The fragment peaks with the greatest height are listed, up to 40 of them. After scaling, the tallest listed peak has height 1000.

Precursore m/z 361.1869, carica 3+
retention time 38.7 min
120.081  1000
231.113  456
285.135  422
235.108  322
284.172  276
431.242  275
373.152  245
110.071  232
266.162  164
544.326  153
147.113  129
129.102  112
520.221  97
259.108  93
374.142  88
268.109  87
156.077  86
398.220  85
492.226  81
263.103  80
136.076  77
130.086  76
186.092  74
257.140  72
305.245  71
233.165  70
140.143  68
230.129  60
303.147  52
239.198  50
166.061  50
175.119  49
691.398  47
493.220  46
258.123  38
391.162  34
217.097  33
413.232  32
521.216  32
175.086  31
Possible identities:
- QFDFLFHK (0.99)
Mods: none; Formula: C54H72N12O12; Precursor error: -0.4 ppm; Source protein: Probable RNA-binding protein 18 (RBM18, Q96H35); Species: Homo sapiens; Residues the ladder does not order: Q1-D3
Peaks accounted for: 120.08 imm(F); 285.14 int FH; 235.11 int FD-CO; 284.17 y2; 431.24 y3; 373.15 b3-H2O; 110.07 imm(H); 266.16 y2-H2O; 544.33 y4; 147.11 y1; 129.10 y1-H2O; 520.22 b4-H2O; 259.11 b2-NH3; 398.22 int LFH; 263.10 int FD; 130.09 y1-NH3; 257.14 int FH-CO; 691.40 y5; 258.12 b2-H2O; 391.16 b3; 413.23 y3-H2O

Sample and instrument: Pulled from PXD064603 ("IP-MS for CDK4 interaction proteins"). The sample was taken from Homo sapiens. Flag immunoprecipitation-mass spectrometry was used to find proteins that interact with CDK4, seeking deubiquitinases that control CDK4 stability. HEK-293T cells were transfected with Flag-tagged CDK4 or an empty Flag vector and the anti-Flag pull-downs were compared. Sample details: strain: HEK-293T; material: cells; genotype: Flag-CDK4 overexpression; treatment: anti-Flag immunoprecipitation; time: 48 h after transfection; extract: Flag M2-agarose pull-down, SDS-PAGE. Proteins were subjected to digestion with trypsin. Measured on Orbitrap Fusion Lumos (HCD).